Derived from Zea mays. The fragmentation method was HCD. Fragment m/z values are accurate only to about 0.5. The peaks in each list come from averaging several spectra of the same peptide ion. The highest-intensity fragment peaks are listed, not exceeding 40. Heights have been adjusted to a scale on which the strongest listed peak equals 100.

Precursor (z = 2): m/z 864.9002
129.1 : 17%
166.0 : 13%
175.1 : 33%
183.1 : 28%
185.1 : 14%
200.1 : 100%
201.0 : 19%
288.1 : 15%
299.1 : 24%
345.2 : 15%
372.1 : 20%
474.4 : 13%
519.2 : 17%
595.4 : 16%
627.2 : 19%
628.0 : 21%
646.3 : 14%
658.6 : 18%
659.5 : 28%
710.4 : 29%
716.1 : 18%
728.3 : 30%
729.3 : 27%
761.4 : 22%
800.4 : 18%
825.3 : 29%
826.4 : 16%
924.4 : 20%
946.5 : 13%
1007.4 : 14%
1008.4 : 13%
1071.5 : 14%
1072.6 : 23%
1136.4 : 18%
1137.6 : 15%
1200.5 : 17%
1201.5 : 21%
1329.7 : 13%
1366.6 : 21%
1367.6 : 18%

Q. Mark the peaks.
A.
* 175.1 = y1 +R
* 345.2 = y3 +AV
* 710.4 = y6 +AFM(ox)
* 825.3 = y7 +D
* 924.4 = y8 +V
* 1071.5 = y9 +M(ox)
* 1200.5 = y10 +E
* 716.1 = y12++ +TE
* 200.1 = b2 +AQ
* 299.1 = b3 +V
* 183.1 = b2-NH3
* 1366.6 = b12-H2O
* 372.1 = a4
* 826.4 = y7 iso1
* 1367.6 = b12-H2O iso1

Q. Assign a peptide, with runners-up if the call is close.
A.
* AQVTEEM(ox)VDAFM(ox)AVR 0.99

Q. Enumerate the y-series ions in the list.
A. y1, y3, y6, y7, y8, y9, y10 and y12.

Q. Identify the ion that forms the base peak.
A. The annotation at m/z 200.1 is b2, which stands for the first 2 residues (AQ), charge 1+.

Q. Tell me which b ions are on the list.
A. b2 and b3.